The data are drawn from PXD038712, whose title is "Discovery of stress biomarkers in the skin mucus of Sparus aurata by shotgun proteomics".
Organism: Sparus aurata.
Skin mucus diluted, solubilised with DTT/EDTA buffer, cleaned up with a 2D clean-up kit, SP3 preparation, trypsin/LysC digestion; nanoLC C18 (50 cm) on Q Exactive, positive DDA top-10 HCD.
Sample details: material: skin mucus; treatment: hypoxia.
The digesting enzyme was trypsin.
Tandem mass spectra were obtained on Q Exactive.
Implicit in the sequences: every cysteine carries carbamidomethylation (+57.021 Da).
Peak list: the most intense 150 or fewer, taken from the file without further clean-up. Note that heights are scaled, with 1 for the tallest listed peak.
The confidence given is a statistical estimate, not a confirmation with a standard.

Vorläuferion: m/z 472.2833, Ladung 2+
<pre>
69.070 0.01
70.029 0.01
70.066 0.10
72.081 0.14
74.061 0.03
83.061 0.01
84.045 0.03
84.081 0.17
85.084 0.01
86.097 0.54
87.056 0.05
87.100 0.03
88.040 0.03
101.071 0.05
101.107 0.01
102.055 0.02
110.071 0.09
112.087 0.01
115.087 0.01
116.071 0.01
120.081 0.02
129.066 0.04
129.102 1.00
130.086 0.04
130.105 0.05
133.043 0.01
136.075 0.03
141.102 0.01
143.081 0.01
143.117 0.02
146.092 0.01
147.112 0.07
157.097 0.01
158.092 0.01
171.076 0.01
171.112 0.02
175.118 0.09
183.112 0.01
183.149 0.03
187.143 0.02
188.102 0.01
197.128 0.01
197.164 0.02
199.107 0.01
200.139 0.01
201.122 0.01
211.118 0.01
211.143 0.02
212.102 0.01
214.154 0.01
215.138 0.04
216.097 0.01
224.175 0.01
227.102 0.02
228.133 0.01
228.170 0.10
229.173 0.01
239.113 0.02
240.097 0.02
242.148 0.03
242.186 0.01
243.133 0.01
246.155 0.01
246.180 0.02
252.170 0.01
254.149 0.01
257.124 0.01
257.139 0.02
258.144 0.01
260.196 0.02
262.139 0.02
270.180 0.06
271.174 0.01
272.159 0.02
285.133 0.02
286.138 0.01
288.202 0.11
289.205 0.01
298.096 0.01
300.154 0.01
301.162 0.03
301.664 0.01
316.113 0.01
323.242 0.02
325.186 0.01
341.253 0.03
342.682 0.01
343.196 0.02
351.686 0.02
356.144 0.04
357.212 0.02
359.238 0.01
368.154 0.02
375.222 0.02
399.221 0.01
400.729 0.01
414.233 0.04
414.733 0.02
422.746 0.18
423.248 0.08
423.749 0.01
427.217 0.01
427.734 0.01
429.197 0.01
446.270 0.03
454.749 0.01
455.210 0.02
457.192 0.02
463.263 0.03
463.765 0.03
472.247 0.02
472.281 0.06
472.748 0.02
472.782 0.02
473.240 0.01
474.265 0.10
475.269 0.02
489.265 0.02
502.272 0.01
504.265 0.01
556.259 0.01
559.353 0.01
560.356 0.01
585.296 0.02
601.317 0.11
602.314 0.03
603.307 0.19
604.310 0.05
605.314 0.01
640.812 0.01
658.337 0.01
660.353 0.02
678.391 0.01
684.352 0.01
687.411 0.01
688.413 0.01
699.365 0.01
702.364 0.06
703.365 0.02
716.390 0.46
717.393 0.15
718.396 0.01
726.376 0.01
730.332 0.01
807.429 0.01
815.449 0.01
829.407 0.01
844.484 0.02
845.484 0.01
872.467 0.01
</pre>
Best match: VKLEGELR
Reliability: almost certain
Precursor mass error: +2.3 ppm
Intensity explained: 49%
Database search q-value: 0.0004
Neutral mass: 942.552 Da
Residues whose order the peaks leave open: G5-E6
Fragment ions:
- 72.081: Imm-V
- 84.045: Imm-E-H2O
- 84.081: Imm-K-NH3
- 85.084: Imm-K-NH3 isotope
- 86.097: Imm-L/I
- 87.100: Imm-L/I isotope
- 101.107: Imm-K
- 102.055: Imm-E
- 112.087: Imm-R-NH3
- 158.092: y(1)-NH3
- 175.118: y(1)
- 211.143: b(2)-NH3
- 215.138: internal LE-CO
- 228.170: b(2)
- 229.173: b(2) isotope
- 242.186: internal KL
- 243.133: internal LE
- 271.174: y(2)-NH3
- 288.202: y(2)
- 289.205: y(2) isotope
- 300.154: internal LEG
- 316.113: internal EGE
- 323.242: b(3)-H2O
- 341.253: b(3)
- 414.233: y(7)-NH3++
- 414.733: y(7)-NH3++ isotope
- 422.746: y(7)++
- 423.248: y(7)++ isotope
- 423.749: y(7)++ 2nd isotope
- 429.197: internal LEGE
- 472.281: parent++
- 472.782: parent++ isotope
- 474.265: y(4)
- 475.269: y(4) isotope
- 585.296: y(5)-H2O
- 603.307: y(5)
- 604.310: y(5) isotope
- 605.314: y(5) 2nd isotope
- 699.365: y(6)-NH3
- 716.390: y(6)
- 717.393: y(6) isotope
- 718.396: y(6) 2nd isotope
- 844.484: y(7)
- 845.484: y(7) isotope